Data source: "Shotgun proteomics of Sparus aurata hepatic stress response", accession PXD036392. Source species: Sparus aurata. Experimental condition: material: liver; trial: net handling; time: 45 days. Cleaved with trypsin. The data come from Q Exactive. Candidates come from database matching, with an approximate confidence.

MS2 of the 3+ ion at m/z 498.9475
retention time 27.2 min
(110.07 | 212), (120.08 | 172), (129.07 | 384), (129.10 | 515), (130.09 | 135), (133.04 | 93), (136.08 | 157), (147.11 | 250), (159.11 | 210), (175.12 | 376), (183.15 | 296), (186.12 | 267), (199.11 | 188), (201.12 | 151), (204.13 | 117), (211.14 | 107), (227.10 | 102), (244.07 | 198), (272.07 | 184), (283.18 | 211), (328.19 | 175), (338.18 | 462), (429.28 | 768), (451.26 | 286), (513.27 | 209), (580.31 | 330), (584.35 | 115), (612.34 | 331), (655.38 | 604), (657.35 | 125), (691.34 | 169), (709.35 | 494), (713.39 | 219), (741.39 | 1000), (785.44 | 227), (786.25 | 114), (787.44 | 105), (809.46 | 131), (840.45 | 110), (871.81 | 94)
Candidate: LRDAGVEVPEPGKK
Match confidence: high, 90%
Calculated monoisotopic mass: 1493.8202 Da
Matched intensity: 45%
Bond coverage: 6 of 13
Protein: Endoplasmic reticulum transmembrane protein (BCAP31, A0A671THR7)
Location: 160-173
Protein's organism: Sparus aurata
Observed mass: 1493.821 Da
Fragment annotation:
(110.07 | 212) unassigned, (120.08 | 172) unassigned, (129.07 | 384) unassigned, (129.10 | 515) y1-H2O, (130.09 | 135) y1-NH3, (133.04 | 93) unassigned, (136.08 | 157) unassigned, (147.11 | 250) y1, (159.11 | 210) unassigned, (175.12 | 376) unassigned, (183.15 | 296) unassigned, (186.12 | 267) unassigned, (199.11 | 188) unassigned, (201.12 | 151) unassigned, (204.13 | 117) unassigned, (211.14 | 107) unassigned, (227.10 | 102) unassigned, (244.07 | 198) unassigned, (272.07 | 184) unassigned, (283.18 | 211) int PGK, (328.19 | 175) y6²⁺, (338.18 | 462) unassigned, (429.28 | 768) y4, (451.26 | 286) unassigned, (513.27 | 209) b5, (580.31 | 330) unassigned, (584.35 | 115) a6, (612.34 | 331) b6, (655.38 | 604) y6, (657.35 | 125) unassigned, (691.34 | 169) unassigned, (709.35 | 494) unassigned, (713.39 | 219) a7, (741.39 | 1000) b7, (785.44 | 227) unassigned, (786.25 | 114) unassigned, (787.44 | 105) unassigned, (809.46 | 131) unassigned, (840.45 | 110) b8, (871.81 | 94) unassigned